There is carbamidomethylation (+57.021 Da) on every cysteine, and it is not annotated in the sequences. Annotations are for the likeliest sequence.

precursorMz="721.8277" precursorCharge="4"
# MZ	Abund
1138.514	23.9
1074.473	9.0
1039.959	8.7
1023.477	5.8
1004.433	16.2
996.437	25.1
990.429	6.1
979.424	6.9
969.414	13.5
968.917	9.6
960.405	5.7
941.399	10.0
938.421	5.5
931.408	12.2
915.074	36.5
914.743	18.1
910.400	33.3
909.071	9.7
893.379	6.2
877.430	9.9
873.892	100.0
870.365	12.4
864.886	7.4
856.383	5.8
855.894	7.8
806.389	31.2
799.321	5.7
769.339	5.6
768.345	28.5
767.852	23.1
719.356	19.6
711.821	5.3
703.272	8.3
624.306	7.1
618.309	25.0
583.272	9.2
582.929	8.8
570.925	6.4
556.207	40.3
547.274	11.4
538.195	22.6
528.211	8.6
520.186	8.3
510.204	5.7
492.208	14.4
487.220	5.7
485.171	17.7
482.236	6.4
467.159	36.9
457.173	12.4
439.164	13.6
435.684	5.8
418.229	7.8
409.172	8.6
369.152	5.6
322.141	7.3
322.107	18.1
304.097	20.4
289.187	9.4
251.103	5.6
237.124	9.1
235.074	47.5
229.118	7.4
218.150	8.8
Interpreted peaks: 218.150 [y_2+], 229.118 [int(DL)], 289.187 [y_3+], 369.152 [int(SGSH)], 418.229 [y_4+], 547.274 [y_5+], 582.929 [y_17+++], 618.309 [y_6+], 624.306 [b_7+], 719.356 [y_7+], 767.852 [y_15++], 806.389 [y_8+], 864.886 [y_17-H2O++], 873.892 [y_17++], 877.430 [y_9+], 893.379 [b_10-NH3+], 910.400 [b_10+], 914.743 [y_27+++], 915.074 [y_27+++ iso1], 931.408 [y_18++], 938.421 [y_28+++], 960.405 [b_19-NH3++], 968.917 [b_19++], 969.414 [b_19++ iso1], 1004.433 [b_20++], 1023.477 [b_11+], 1039.959 [b_21++], 1074.473 [b_22-H2O++], 1138.514 [b_12+]
Interpretation: AASGSHLNGDLDPDDREEGAASTAEEAAK, probability 99%
Theoretical neutral mass: 2883.2755 Da | Bond coverage: 16 of 28 | Source protein: Methionine aminopeptidase 2 (METAP2, P50579) | Position in protein: 8-36 | Taxon: Homo sapiens | Observed mass: 2883.282 Da | Order not shown by the fragments: S3-L7, N8-D10, P13-D14, D15-G19, A28-K29

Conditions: The sample was sourced from Homo sapiens. The sample: material: peripheral blood mononuclear cell nuclear extract; treatment: none (nuclear proteome); extract: nuclear extract, FASP digest; method: label-free, SAX fractionation; fraction: SAX pH 3. The data were collected using HCD fragmentation.